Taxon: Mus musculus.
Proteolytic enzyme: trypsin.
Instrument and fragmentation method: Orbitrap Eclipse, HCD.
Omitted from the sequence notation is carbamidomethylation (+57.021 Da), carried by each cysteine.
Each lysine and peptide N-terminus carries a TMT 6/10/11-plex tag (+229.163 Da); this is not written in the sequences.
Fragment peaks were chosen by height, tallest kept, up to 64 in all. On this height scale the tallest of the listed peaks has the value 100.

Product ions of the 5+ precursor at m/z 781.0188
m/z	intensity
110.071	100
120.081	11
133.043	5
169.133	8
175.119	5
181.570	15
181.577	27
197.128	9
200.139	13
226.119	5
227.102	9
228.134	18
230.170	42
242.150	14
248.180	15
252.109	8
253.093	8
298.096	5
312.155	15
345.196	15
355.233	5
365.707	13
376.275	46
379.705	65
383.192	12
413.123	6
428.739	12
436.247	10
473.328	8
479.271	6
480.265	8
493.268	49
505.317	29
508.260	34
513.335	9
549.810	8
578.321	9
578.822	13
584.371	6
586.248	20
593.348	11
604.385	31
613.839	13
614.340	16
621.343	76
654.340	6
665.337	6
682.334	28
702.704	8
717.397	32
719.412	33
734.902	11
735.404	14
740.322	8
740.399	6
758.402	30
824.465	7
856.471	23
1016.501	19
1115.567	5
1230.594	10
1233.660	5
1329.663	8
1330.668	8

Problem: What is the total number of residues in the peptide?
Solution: Peptide length = 30 residues.

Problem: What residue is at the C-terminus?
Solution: Residue: lysine (K).

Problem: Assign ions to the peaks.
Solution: y(1) at 376.275; y(2) at 505.317; y(3) at 604.385; y(4) at 719.412; y(5) at 856.471; y(5)++ at 428.739; y(6) at 1016.501; y(7) at 1115.567; y(8) at 1230.594; y(9) at 1329.663; y(9)++ at 665.337; b(1) at 345.196; b(2) at 508.260; b(3) at 621.343; b(4) at 758.402; b(4)++ at 379.705; b(5)++ at 436.247; b(6)++ at 493.268; b(7)++ at 549.810; b(8)++ at 578.321; b(9)++ at 613.839; b(11)++ at 734.902; b(4)-H2O at 740.399; a(2) at 480.265; a(3) at 593.348; IN-CO internal at 200.139; IN internal at 228.134; LQ internal at 242.150; NH internal at 252.109; HD internal at 253.093; CH internal at 298.096; ILQ internal at 355.233; CHD internal at 413.123; imm. H at 110.071; imm. C(cam) at 133.043; intact tag at 230.170; b(8)++ 13C at 578.822; b(9)++ 13C at 614.340; b(11)++ 13C at 735.404; y(9) 13C at 1330.668

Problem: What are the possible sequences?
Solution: DYIHINIGALELSANHNILQIVDVCHDVEK (firm)

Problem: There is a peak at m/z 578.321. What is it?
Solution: The signal at m/z 578.321 corresponds to b(8)++, namely the first 8 residues (DYIHINIG), charge 2+.

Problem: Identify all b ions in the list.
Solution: b1, b2, b3, b4, b5, b6, b7, b8, b9 and b11.